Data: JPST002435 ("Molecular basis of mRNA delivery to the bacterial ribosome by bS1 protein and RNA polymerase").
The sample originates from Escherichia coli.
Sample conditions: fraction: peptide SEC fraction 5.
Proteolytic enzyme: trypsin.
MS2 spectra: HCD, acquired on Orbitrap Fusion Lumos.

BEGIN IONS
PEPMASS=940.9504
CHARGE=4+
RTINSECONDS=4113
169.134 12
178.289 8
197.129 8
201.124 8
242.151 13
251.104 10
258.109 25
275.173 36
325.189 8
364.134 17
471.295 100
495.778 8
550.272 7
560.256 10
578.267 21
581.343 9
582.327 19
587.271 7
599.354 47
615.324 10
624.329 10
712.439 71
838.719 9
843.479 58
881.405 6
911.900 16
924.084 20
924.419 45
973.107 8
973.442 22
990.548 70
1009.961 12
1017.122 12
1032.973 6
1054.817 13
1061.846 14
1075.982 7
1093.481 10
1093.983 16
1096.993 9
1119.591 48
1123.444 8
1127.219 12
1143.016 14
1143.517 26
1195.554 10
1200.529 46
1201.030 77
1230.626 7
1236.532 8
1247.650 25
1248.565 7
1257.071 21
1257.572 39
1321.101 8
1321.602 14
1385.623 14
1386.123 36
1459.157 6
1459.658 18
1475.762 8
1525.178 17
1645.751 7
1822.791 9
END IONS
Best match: YSMPVPMMNIINGGEHADNNVDIQEFMIQPVGAK isolated at M+1 (prob. 0.90)
Mods: none | Calculated monoisotopic mass: 3758.7565 Da | Intensity explained: 78% | From protein: Enolase (eno, P0A6Q1) | Species: Escherichia coli | Stretches of unproven order: Y1-S2, M3-V5, P6-N20, P30-V31, G32-K34
Peak annotations:
int PV-28: 169.134
int PV: 197.129
y2-17: 201.124
int IQ: 242.151
b2: 251.104
int QE: 258.109
y3: 275.173
int QPV: 325.189
b3-18: 364.134
y5: 471.295
y9^2+: 495.778
a5: 550.272
b5-18: 560.256
b5: 578.267
y6-17: 582.327
int PMMNI: 587.271
y6: 599.354
y11-18^2+: 615.324
y11^2+: 624.329
y7: 712.439
y8: 843.479
y9: 990.548
b20^2+: 1093.481
b20^2+ 13C: 1093.983
y10: 1119.591
b21^2+: 1143.016
b21^2+ 13C: 1143.517
b22^2+: 1200.529
b22^2+ 13C: 1201.030
y11-17: 1230.626
y11: 1247.650
b23-17^2+: 1248.565
b23^2+: 1257.071
b23^2+ 13C: 1257.572
b24^2+: 1321.101
b24^2+ 13C: 1321.602
b25^2+: 1385.623
b25^2+ 13C: 1386.123
b26^2+: 1459.157
b26^2+ 13C: 1459.658
y13: 1475.762